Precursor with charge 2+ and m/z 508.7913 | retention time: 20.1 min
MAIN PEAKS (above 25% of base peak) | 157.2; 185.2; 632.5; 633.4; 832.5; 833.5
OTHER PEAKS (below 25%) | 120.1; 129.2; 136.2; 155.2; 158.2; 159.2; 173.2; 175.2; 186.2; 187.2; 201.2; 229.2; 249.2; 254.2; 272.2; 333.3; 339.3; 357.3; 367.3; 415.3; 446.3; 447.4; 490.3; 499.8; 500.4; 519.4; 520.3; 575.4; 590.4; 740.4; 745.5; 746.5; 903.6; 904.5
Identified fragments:
175.2 y1 +R
333.3 y3 +AS
446.3 y4 +L
575.4 y5 +E
632.5 y6 +G
745.5 y7 +I
832.5 y8 +S
903.6 y9 +A
185.2 b2 +LA
272.2 b3 +S
254.2 b3-H2O
367.3 b4-H2O
357.3 a4
157.2 a2 or y1-H2O
499.8 p-H2O^2
447.4 y4 13C
633.4 y6 13C
746.5 y7 13C
833.5 y8 13C
904.5 y9 13C
Top candidate: LASIGELASR
Chance of being right: 0.99
Chemical formula: C43H77N13O15; Monoisotopic mass: 1015.5662 Da; Intensity explained: 72%; Backbone bonds with an ion: 8 of 9; Observed mass: 1015.568 Da; Residues the ladder does not order: A8-S9

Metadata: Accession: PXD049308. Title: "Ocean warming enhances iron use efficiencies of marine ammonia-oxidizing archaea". Organism(s): Nitrosopumilus maritimus SCM1. The sample: strain: SCM1; material: whole cells; medium: trace metal clean medium with 1 mM ammonia. Digestion of the proteins employed trypsin. The measurements were made on Orbitrap Fusion. Fragment tolerance: 0.5 m/z.